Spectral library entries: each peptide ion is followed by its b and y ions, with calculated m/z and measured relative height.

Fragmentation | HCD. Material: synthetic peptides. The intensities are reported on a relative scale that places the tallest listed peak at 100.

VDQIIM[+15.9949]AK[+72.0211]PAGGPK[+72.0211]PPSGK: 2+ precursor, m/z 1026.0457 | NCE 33
<147.113, 2> <y1>, <215.103, 3> <b2>, <291.166, 3> <y3>, <343.161, 32> <b3>
<388.219, 10> <y4>, <456.245, 11> <b4>, <485.272, 100> <y5>, <569.329, 3> <b5>
<782.441, 7> <y7>, <787.402, 6> <b7>, <839.462, 3> <y8>, <896.484, 9> <y9>
<967.521, 2> <y10>, <987.518, 4> <b8>, <1064.573, 76> <y11>, <1264.690, 12> <y12>
<1335.727, 8> <y13>, <1482.762, 8> <y14>

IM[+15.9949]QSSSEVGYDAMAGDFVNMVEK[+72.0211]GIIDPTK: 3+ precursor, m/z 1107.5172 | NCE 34
<147.113, 16> <y1>, <248.160, 14> <y2>, <261.127, 15> <b2>, <345.213, 100> <y3>
<389.185, 11> <b3>, <460.240, 51> <y4>, <472.277, 3> <y8²⁺>, <476.217, 11> <b4>
<563.249, 4> <b5>, <573.324, 25> <y5>, <686.408, 12> <y6>, <743.430, 47> <y7>
<779.324, 12> <b7>, <878.392, 20> <b8>, <935.414, 13> <b9>, <943.546, 23> <y8>
<1072.589, 31> <y9>, <1098.477, 5> <b10>, <1171.657, 26> <y10>, <1213.504, 5> <b11>
<1284.541, 9> <b12>, <1302.697, 10> <y11>, <1415.582, 2> <b13>, <1416.740, 31> <y12>
<1515.809, 10> <y13>, <1662.877, 4> <y14>, <1777.904, 2> <y15>, <1834.926, 6> <y16>

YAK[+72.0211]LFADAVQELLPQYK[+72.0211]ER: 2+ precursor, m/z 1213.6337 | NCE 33
<175.119, 13> <y1>, <235.108, 4> <b2>, <304.162, 4> <y2>, <435.224, 54> <b3>
<504.278, 7> <y3>, <548.308, 7> <b4>, <590.306, 1> <b10²⁺>, <667.341, 6> <y4>
<688.364, 1> <y10²⁺>, <695.376, 3> <b5>, <766.413, 2> <b6>, <795.400, 2> <y5>
<881.440, 2> <b7>, <892.452, 100> <y6>, <952.477, 3> <b8>, <1005.536, 25> <y7>
<1051.546, 1> <b9>, <1118.620, 17> <y8>, <1247.663, 15> <y9>, <1308.647, 1> <b11>
<1375.722, 27> <y10>, <1474.790, 15> <y11>, <1545.827, 16> <y12>, <1660.854, 13> <y13>
<1731.891, 13> <y14>, <1878.960, 11> <y15>, <1992.044, 3> <y16>

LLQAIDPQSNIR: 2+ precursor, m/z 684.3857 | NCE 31
<175.119, 17> <y1>, <227.175, 19> <b2>, <288.203, 4> <y2>, <355.234, 31> <b3>
<357.698, 8> <y6²⁺>, <415.212, 3> <y7²⁺>, <426.271, 26> <b4>, <489.278, 6> <y4>
<539.355, 4> <b5>, <617.337, 1> <y5>, <654.382, 4> <b6>, <714.389, 100> <y6>
<829.416, 36> <y7>, <942.500, 26> <y8>, <1013.537, 28> <y9>, <1141.596, 9> <y10>
<1254.680, 1> <y11>

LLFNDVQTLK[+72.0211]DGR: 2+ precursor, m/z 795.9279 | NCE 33
<175.119, 27> <y1>, <227.175, 55> <b2>, <232.140, 56> <y2>, <347.167, 30> <y3>
<374.244, 4> <b3>, <547.283, 38> <y4>, <603.314, 8> <b5>, <660.367, 25> <y5>
<739.386, 2> <y12²⁺>, <761.415, 68> <y6>, <889.474, 100> <y7>, <988.542, 64> <y8>
<1103.569, 46> <y9>, <1217.612, 67> <y10>, <1364.680, 63> <y11>, <1477.765, 7> <y12>

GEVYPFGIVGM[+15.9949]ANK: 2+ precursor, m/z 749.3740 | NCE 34
<147.113, 6> <y1>, <187.071, 50> <b2>, <261.156, 5> <y2>, <286.140, 52> <b3>
<332.193, 3> <y3>, <479.228, 3> <y4>, <525.276, 11> <y10²⁺>, <536.250, 18> <y5>
<635.318, 17> <y6>, <748.402, 3> <y7>, <750.346, 100> <b7>, <805.424, 22> <y8>
<952.492, 12> <y9>, <1049.545, 36> <y10>, <1212.608, 5> <y11>

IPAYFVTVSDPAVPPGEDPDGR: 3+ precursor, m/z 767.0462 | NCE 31
<175.119, 18> <y1>, <211.144, 2> <b2>, <232.140, 26> <y2>, <282.181, 2> <b3>
<421.686, 23> <y8²⁺>, <444.220, 33> <y4>, <470.212, 100> <y9²⁺>, <519.746, 1> <y10²⁺>
<555.265, 2> <y11²⁺>, <559.247, 3> <y5>, <592.313, 2> <b5>, <688.290, 4> <y6>
<691.381, 5> <b6>, <745.311, 3> <y7>, <792.429, 3> <b7>, <842.364, 17> <y8>
<891.497, 6> <b8>, <939.417, 32> <y9>, <1009.479, 1> <y19²⁺>, <1093.556, 11> <b10>
<1190.609, 1> <b11>, <1261.646, 4> <b12>, <1360.715, 4> <b13>